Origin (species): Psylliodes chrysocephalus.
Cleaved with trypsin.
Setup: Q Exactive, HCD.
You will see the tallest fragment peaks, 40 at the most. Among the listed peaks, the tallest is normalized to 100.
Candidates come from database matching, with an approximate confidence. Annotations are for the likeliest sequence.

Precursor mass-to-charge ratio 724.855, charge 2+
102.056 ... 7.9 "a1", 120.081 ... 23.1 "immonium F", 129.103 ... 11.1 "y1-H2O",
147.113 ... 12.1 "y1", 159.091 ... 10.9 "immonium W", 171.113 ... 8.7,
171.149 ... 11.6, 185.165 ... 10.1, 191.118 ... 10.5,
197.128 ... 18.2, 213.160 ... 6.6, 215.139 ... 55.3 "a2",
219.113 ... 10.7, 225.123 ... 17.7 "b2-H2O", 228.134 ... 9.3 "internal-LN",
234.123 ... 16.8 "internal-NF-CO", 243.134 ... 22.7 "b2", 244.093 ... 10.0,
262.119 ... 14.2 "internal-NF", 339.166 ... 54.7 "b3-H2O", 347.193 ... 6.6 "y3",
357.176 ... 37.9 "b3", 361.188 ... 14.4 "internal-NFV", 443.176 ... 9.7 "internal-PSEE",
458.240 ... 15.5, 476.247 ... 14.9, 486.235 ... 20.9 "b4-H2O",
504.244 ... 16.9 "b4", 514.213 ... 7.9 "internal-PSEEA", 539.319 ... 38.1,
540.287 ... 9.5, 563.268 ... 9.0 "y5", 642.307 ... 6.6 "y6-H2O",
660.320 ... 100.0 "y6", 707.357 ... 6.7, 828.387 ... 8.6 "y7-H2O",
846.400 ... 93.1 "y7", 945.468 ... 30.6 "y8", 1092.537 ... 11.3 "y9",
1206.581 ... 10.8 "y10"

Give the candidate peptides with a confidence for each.
ELNFVWPSEEAK - very high

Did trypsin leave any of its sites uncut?
Count: 0.

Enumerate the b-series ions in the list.
b2, b3 and b4.

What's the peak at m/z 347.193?
m/z 347.193 corresponds to y3, i.e. the last 3 residues (EAK), charge 1+.